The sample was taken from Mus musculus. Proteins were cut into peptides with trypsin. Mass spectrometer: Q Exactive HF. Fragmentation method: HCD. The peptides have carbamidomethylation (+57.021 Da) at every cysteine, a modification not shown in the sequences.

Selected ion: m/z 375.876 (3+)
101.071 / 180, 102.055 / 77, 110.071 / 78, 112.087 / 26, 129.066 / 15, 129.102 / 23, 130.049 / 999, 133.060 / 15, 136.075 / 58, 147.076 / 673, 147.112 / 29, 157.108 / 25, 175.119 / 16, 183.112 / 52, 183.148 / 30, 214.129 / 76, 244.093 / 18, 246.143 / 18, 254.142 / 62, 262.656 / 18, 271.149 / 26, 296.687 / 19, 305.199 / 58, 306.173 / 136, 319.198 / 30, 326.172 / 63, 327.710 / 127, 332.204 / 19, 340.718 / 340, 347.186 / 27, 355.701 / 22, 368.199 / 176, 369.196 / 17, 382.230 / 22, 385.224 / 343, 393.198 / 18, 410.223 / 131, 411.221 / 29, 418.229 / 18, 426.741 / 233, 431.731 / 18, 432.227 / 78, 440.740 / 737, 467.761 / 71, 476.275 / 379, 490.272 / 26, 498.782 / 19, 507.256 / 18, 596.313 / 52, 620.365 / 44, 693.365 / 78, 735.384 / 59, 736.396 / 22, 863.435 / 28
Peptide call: RGGRPLDQVQ
Confidence in the match: 99%
Mods: none
Elemental formula: C46H80N18O15
Share of listed intensity explained: 59%
Backbone bonds with an ion: 6 of 9
Protein match: NACHT, LRR and PYD domains-containing protein 3 (Nlrp3, Q8R4B8)
Location: 694-703
Precursor neutral mass: 1124.606 Da
Order taken from the database: R1-G2, R4-P5, D7-Q8
Peak labels:
Imm-Q: 101.071
Imm-R-NH3: 112.087
y1-H2O: 129.066
y1-NH3: 130.049
y1: 147.076
b2: 214.129
int DQ: 244.093
y2: 246.143
b5-NH3++: 254.142
b5++: 262.656
b3: 271.149
b6++: 319.198
int PLD: 326.172
b7-NH3++: 368.199
b4-NH3: 410.223
b8-H2O++: 431.731
b8-NH3++: 432.227
b8++: 440.740
b9++: 490.272
b6-NH3: 620.365
b7-NH3: 735.384
b8-NH3: 863.435